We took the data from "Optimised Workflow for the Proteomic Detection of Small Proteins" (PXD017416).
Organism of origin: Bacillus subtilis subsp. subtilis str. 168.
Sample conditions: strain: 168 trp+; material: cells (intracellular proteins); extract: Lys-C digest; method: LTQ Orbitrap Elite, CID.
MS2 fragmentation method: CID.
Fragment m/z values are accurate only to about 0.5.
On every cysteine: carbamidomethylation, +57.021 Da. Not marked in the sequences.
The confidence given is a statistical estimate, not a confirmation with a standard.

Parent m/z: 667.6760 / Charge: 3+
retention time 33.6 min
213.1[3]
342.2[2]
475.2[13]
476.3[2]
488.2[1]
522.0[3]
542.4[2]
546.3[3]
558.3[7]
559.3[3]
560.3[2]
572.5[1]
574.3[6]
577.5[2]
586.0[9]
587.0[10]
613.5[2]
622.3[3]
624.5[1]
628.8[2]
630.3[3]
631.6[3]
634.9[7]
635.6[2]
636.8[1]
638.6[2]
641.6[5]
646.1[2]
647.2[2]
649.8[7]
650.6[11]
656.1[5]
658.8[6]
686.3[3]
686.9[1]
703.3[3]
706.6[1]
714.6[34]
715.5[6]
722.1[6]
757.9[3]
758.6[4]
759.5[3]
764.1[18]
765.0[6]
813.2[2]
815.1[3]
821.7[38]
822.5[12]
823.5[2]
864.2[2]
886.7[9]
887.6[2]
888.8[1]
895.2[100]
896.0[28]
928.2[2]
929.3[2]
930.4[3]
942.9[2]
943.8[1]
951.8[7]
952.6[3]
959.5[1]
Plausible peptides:
  (+26.02)-VSFDVEQGARGAQAANVQK: 0.85
  another sequence or form: 0.15
Modifications: an acetaldehyde adduct on the N-terminus
Precursor mass error: -0.7 ppm
Protein: Cold shock protein CspC (cspC, P39158)
Precursor neutral mass: 2000.006 Da
Residues the ladder does not order: V1-S2, G8-A9, A15-V17, Q18-K19
Assignments:
213.1[3] b2
342.2[2] n/a
475.2[13] b4
476.3[2] b4 13C
488.2[1] n/a
522.0[3] y10 2+
542.4[2] n/a
546.3[3] n/a
558.3[7] b10 2+
559.3[3] n/a
560.3[2] n/a
572.5[1] n/a
574.3[6] b5
577.5[2] n/a
586.0[9] y12 2+
587.0[10] b11 2+
613.5[2] n/a
622.3[3] n/a
624.5[1] n/a
628.8[2] n/a
630.3[3] y6
631.6[3] n/a
634.9[7] n/a
635.6[2] n/a
636.8[1] n/a
638.6[2] n/a
641.6[5] n/a
646.1[2] n/a
647.2[2] n/a
649.8[7] y13 2+
650.6[11] n/a
656.1[5] n/a
658.8[6] n/a
686.3[3] n/a
686.9[1] n/a
703.3[3] b6
706.6[1] n/a
714.6[34] y14 2+
715.5[6] n/a
722.1[6] b14 2+
757.9[3] n/a
758.6[4] y7
759.5[3] y7 13C
764.1[18] y15 2+
765.0[6] n/a
813.2[2] n/a
815.1[3] n/a
821.7[38] y16 2+
822.5[12] n/a
823.5[2] n/a
864.2[2] b17 2+
886.7[9] y9 or y17-NH3 2+
887.6[2] n/a
888.8[1] n/a
895.2[100] y17 2+
896.0[28] n/a
928.2[2] n/a
929.3[2] n/a
930.4[3] n/a
942.9[2] n/a
943.8[1] n/a
951.8[7] n/a
952.6[3] n/a
959.5[1] n/a